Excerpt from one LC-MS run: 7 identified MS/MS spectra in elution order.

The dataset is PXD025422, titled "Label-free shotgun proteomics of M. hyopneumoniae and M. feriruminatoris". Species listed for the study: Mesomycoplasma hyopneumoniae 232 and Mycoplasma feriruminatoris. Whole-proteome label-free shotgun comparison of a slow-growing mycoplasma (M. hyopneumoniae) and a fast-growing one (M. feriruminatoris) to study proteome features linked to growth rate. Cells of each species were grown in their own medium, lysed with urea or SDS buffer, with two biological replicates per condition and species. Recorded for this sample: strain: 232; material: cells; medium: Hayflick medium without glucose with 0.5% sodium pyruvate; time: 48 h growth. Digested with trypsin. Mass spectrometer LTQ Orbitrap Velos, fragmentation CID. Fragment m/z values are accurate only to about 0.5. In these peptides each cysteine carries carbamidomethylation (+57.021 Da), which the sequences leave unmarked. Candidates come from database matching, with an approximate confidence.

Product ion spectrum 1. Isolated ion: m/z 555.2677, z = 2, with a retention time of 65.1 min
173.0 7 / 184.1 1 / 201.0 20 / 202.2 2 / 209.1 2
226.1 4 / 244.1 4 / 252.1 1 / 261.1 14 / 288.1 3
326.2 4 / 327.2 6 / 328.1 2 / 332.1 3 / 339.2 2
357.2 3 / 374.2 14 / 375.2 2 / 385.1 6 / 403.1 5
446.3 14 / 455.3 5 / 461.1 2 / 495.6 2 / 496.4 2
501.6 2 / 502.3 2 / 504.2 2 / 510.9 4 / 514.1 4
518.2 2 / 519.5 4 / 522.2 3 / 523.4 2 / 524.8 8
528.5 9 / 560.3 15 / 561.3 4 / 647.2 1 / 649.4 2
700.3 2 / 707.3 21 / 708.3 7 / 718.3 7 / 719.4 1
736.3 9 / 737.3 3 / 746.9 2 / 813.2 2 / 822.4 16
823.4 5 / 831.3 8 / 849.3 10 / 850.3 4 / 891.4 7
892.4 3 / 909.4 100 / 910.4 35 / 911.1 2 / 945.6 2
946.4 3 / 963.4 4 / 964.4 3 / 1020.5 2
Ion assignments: y2 = 261.1 | y3 = 374.2 | y4 = 560.3 | y5 = 707.3 | y6 = 822.4 | y7 = 909.4 | y7 2+ = 455.3 | b2 = 201.0 | b3 = 288.1 | b4 = 403.1 | b6 = 736.3 | b7 = 849.3 | b8 = 963.4 | y2-NH3 = 244.1 | y3-NH3 = 357.2 | y7-H2O = 891.4 | y7-H2O 2+ = 446.3 | b4-H2O = 385.1 | b6-H2O = 718.3 | b7-H2O = 831.3 | b8-NH3 = 946.4 | a2 = 173.0 | a5 = 522.2 | y4 iso1 = 561.3 | b6-H2O iso1 = 719.4 | b6 iso1 = 737.3 | y6 iso1 = 823.4 | b7 iso1 = 850.3 | y7 iso1 = 910.4 | b8 iso1 = 964.4
Possible peptides:
  AESDFWINK 0.99
Calculated monoisotopic mass: 1108.5189 Da; Intensity explained: 78%

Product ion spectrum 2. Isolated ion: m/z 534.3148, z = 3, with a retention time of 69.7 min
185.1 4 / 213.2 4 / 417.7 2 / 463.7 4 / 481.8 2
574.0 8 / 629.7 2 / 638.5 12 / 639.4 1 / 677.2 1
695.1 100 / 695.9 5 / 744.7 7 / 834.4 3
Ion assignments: y7 = 834.4 | y10 2+ = 574.0 | y11 2+ = 638.5 | y12 2+ = 695.1 | y12 3+ = 463.7 | y13 2+ = 744.7 | b2 = 213.2 | a2 = 185.1
Possible peptides:
  IVLEAIKPLGQEYK 0.90
Calculated monoisotopic mass: 1599.9236 Da; Intensity explained: 92%

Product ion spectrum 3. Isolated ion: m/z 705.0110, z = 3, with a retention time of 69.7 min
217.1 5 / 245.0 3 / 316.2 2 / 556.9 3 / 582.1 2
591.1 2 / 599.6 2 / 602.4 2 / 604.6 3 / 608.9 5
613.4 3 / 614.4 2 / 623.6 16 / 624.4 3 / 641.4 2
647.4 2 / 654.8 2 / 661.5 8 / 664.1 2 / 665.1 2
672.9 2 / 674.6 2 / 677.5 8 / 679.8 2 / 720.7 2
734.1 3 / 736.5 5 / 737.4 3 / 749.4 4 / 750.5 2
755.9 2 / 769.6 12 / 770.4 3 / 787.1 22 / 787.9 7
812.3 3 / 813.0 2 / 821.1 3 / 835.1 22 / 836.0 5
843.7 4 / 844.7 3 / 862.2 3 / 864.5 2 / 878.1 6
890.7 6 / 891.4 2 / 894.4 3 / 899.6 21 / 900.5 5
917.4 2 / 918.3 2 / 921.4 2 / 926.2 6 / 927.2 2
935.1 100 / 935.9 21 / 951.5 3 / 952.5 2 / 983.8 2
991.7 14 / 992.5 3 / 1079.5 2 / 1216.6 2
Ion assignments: y6 = 749.4 | y8 = 951.5 | y9 = 1079.5 | y10 = 1216.6 | y10 2+ = 608.9 | y11 2+ = 677.5 | y12 2+ = 734.1 | y13 2+ = 769.6 | y14 2+ = 835.1 | y15 2+ = 899.6 | y16 2+ = 935.1 | y17 2+ = 991.7 | y17 3+ = 661.5 | b2 = 245.0 | b10 2+ = 582.1 | b14 2+ = 821.1 | b15 2+ = 878.1 | a2 = 217.1 | b16 3+ or y16 3+ = 623.6 | y6 iso1 = 750.5 | y8 iso1 = 952.5
Possible peptides:
  MLAEMAIHHQSDFENIVK 0.99
Calculated monoisotopic mass: 2112.0132 Da; Intensity explained: 61%

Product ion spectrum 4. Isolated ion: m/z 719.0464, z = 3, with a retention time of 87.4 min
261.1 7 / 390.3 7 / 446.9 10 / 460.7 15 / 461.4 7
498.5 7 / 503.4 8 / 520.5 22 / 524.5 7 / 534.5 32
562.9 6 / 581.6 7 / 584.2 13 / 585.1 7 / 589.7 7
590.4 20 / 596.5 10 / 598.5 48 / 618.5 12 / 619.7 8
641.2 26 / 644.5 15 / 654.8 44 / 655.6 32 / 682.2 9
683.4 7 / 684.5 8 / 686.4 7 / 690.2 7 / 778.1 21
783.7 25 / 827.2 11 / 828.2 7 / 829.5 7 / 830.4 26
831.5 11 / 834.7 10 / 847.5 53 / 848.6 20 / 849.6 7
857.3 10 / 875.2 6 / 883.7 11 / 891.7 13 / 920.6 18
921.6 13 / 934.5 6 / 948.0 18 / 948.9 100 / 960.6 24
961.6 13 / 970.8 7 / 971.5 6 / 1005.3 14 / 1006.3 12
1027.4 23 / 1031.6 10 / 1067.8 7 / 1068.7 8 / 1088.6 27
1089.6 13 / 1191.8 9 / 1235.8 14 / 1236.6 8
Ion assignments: y2 = 261.1 | y3 = 390.3 | y4 = 503.4 | y5 = 590.4 | y7 = 847.5 | y8 = 960.6 | y9 = 1031.6 | y10 = 1088.6 | y11 = 1235.8 | y11 2+ = 618.5 | b5 = 644.5 | b7 = 920.6 | b8 = 1067.8 | b8 2+ = 534.5 | b9 2+ = 562.9 | b10 2+ = 598.5 | b11 2+ = 654.8 | b13 2+ = 783.7 | b14 2+ = 827.2 | b15 2+ = 883.7 | b16 2+ = 948.0 | b17 2+ = 1005.3 | y7-H2O = 829.5 | y7-NH3 = 830.4 | y7-NH3 iso1 = 831.5 | y7 iso1 = 848.6 | b7 iso1 = 921.6 | y8 iso1 = 961.6 | y10 iso1 = 1089.6 | y11 iso1 = 1236.6
Possible peptides:
  FRKPDYLFGAIQESLENK 0.99
Calculated monoisotopic mass: 2154.1110 Da; Intensity explained: 54%

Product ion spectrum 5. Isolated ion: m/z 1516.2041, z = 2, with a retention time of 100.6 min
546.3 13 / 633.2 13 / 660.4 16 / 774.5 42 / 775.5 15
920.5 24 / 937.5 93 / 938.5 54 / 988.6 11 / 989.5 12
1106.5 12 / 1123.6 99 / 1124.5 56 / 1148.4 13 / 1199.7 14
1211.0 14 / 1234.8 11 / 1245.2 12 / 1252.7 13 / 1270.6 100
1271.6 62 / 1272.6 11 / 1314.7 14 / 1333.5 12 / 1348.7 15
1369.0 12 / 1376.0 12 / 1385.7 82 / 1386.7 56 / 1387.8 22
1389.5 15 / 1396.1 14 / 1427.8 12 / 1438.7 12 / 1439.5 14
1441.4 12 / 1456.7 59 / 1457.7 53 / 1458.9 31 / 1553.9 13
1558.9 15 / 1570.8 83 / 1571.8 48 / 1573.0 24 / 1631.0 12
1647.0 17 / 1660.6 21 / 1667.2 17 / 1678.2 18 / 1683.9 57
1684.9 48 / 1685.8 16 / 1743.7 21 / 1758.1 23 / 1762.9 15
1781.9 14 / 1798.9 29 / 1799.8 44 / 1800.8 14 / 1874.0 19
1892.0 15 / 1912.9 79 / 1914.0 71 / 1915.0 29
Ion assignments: y4 = 546.3 | y5 = 660.4 | y6 = 774.5 | y7 = 937.5 | y8 = 1123.6 | y9 = 1270.6 | y10 = 1385.7 | y11 = 1456.7 | y12 = 1570.8 | y13 = 1683.9 | y14 = 1798.9 | y15 = 1912.9 | b12 = 1348.7 | b15 = 1647.0 | y7-NH3 = 920.5 | y8-NH3 = 1106.5 | y11-H2O = 1438.7 | y14-NH3 = 1781.9 | b9-H2O = 988.6 | b9-NH3 = 989.5 | b17-NH3 = 1892.0 | y6 iso1 = 775.5 | y7 iso1 = 938.5 | y8 iso1 = 1124.5 | y9 iso1 = 1271.6 | y10 iso1 = 1386.7 | y11 iso1 = 1457.7 | y12 iso1 = 1571.8 | y13 iso1 = 1684.9 | y15 iso1 = 1914.0
Possible peptides:
  LQDYISNATLNDLNADFWYNNQNER 0.90
Calculated monoisotopic mass: 3030.3744 Da; Intensity explained: 70%

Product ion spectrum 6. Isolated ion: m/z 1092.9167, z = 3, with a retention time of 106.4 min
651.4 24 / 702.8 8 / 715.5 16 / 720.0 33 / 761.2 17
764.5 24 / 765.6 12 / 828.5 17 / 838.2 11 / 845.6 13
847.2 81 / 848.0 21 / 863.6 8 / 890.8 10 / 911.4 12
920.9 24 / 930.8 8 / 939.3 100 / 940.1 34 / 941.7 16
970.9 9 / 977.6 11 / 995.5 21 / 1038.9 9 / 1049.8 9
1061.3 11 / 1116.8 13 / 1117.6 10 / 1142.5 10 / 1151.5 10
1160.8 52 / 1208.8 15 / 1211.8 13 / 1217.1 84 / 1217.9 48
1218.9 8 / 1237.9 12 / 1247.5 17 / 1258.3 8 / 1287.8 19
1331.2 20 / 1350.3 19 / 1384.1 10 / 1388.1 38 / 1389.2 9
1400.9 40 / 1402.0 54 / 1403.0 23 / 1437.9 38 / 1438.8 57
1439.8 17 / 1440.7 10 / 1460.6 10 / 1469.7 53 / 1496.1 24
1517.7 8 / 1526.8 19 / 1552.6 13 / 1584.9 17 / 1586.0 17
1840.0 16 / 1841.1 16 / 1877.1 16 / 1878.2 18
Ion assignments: y5 = 651.4 | y6 = 764.5 | y7 = 863.6 | y8 = 977.6 | y10 = 1211.8 | y12 = 1437.9 | y15 2+ = 847.2 | y16 2+ = 890.8 | y17 = 1877.1 | y17 2+ = 939.3 | y18 2+ = 995.5 | y21 2+ = 1116.8 | y23 2+ = 1217.1 | b7 = 845.6 | b12 = 1287.8 | b13 = 1400.9 | b15 = 1584.9 | b18 = 1840.0 | b18 2+ = 920.9 | b6-NH3 = 715.5 | b7-NH3 = 828.5 | y6 iso1 = 765.6 | b15 iso1 = 1586.0 | b18 iso1 = 1841.1 | y17 iso1 = 1878.2
Possible peptides:
  NLLYNNIISGGKIPSPGTPESFNVLAYELR 0.90
Calculated monoisotopic mass: 3275.7190 Da; Intensity explained: 46%

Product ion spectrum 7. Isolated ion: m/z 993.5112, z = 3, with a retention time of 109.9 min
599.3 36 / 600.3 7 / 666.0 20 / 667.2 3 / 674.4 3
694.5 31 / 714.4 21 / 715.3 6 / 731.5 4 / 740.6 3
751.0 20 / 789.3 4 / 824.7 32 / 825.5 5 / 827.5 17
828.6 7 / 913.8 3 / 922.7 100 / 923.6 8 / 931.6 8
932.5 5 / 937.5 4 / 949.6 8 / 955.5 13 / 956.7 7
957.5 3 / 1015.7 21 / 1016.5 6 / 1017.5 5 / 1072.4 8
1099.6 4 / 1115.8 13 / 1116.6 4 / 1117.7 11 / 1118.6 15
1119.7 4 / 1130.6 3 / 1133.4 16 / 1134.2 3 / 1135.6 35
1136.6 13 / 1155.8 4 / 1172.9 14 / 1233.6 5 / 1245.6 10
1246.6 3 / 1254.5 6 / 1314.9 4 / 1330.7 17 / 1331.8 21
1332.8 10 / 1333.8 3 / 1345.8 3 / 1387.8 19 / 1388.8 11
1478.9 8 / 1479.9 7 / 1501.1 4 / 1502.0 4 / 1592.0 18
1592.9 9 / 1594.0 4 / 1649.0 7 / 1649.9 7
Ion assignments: y5 = 599.3 | y6 = 714.4 | y7 = 827.5 | y8 = 955.5 | y9 = 1118.6 | y10 = 1233.6 | y11 = 1330.7 | y11 2+ = 666.0 | y12 = 1387.8 | y12 2+ = 694.5 | y13 2+ = 751.0 | y14 2+ = 824.7 | y16 2+ = 922.7 | y18 2+ = 1015.7 | y19 2+ = 1072.4 | y20 2+ = 1115.8 | y21 2+ = 1172.9 | b9 = 949.6 | b11 = 1135.6 | b13 = 1331.8 | b14 = 1478.9 | b15 = 1592.0 | b16 = 1649.0 | b21 2+ = 1133.4 | y8-H2O = 937.5 | b9-H2O = 931.6 | b11-H2O = 1117.7 | y5 iso1 = 600.3 | y6 iso1 = 715.3 | y7 iso1 = 828.6 | y8 iso1 = 956.7 | y9 iso1 = 1119.7 | b11 iso1 = 1136.6 | b13 iso1 = 1332.8 | y12 iso1 = 1388.8 | b14 iso1 = 1479.9 | b15 iso1 = 1592.9 | b16 iso1 = 1649.9
Possible peptides:
  ASLSLYNSLGEPVFLGPDYQLDPVLDR 0.99
Calculated monoisotopic mass: 2977.5073 Da; Intensity explained: 85%